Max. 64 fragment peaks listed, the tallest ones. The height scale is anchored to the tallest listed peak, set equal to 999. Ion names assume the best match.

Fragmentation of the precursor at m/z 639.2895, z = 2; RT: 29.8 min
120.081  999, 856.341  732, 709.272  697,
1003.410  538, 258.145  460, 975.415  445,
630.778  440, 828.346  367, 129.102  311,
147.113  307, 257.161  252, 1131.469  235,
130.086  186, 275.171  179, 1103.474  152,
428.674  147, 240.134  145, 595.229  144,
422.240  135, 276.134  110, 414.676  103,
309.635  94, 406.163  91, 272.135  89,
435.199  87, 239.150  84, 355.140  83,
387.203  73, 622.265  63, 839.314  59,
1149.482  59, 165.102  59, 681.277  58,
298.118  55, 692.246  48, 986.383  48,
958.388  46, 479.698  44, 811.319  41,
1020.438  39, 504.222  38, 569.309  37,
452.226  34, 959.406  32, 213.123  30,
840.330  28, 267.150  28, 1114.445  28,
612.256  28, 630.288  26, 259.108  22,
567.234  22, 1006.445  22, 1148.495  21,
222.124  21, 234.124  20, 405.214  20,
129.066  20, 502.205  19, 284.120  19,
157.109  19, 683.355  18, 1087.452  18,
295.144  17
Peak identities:
- immonium F, 120.081
- b6, 856.341
- b5, 709.272
- b7, 1003.410
- y2-17, 258.145
- a7, 975.415
- precursor-17(2+), 630.778
- a6, 828.346
- y1-18, 129.102
- y1, 147.113
- y2-18, 257.161
- b8, 1131.469
- y1-17, 130.086
- y2, 275.171
- a8, 1103.474
- b6(2+), 428.674
- b4, 595.229
- y3, 422.240
- int(FQ), 276.134
- b2, 272.135
- b3, 435.199
- b5(2+), 355.140
- b6-17, 839.314
- a5, 681.277
- b4(2+), 298.118
- b5-17, 692.246
- b7-17, 986.383
- y4, 569.309
- int(FF-28), 267.150
- b8-17, 1114.445
- precursor-18(2+), 630.288
- a4, 567.234
- y7, 1006.445
- y3-17, 405.214
- b7(2+), 502.205
- y5, 683.355
- int(FF), 295.144
Peptide call: RDYC(+57.02)NFFQK, probability 0.99
Modifications: carbamidomethylation on C4
Chemical formula: C57H80N16O16S
Bond coverage: 7 of 8

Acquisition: Experimental condition: run type: standard. Fragmented using HCD. No biological sample was used; the peptides were synthesised.